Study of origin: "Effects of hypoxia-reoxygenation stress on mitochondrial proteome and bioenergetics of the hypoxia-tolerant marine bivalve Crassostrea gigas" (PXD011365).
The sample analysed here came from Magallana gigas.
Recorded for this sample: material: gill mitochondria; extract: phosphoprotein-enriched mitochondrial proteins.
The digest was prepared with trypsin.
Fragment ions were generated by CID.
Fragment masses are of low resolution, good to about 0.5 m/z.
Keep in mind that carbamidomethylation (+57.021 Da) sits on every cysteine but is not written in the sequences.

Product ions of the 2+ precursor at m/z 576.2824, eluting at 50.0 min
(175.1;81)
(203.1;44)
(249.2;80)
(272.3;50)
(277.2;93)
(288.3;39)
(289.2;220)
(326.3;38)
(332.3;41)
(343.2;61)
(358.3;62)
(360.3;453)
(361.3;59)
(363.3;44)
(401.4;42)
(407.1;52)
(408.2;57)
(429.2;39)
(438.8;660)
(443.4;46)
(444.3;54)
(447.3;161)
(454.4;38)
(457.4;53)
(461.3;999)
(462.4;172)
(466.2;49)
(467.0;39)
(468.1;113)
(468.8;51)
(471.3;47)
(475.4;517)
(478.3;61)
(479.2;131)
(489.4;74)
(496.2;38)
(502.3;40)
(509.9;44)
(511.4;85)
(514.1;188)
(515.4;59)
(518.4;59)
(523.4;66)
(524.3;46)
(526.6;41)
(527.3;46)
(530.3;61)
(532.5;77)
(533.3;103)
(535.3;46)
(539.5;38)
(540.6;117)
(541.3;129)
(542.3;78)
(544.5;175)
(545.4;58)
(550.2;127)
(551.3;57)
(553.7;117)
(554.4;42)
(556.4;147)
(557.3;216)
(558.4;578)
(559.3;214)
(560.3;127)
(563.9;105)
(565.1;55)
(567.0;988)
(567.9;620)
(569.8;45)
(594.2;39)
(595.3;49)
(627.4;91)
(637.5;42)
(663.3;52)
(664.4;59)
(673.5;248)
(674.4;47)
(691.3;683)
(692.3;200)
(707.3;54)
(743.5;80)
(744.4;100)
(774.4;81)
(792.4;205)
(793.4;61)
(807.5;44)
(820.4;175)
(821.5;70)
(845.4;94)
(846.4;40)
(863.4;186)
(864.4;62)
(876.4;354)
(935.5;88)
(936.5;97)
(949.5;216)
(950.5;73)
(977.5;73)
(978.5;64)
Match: AMEM[+15.9949]VLTANR 0.99
Chemical formula: C46H82N14O16S2
Precursor error: +2.4 ppm
Organism: Magallana gigas
Neutral mass: 1150.550 Da
Peak labels: 461.3 is y4, 567.0 is prec-H2O²⁺, 691.3 is b6, 475.4 is y8²⁺, 360.3 is y3, 673.5 is y6, 289.2 is y2, 557.3 is y5-NH3, 949.5 is y8, 792.4 is b7, 692.3 is b6+i, 863.4 is b8, 820.4 is y7, 462.4 is y4+i, 556.4 is y5-H2O, 479.2 is b4, 845.4 is b8-H2O, 175.1 is a2 or y1, 774.4 is b7-H2O, 977.5 is b9, 950.5 is y8+i, 821.5 is y7+i, 864.4 is b8+i, 793.4 is b7+i, 343.2 is y3-NH3, 361.3 is y3+i, 663.3 is a6, 674.4 is y6+i, 443.4 is y4-H2O, 203.1 is b2, 846.4 is b8-H2O+i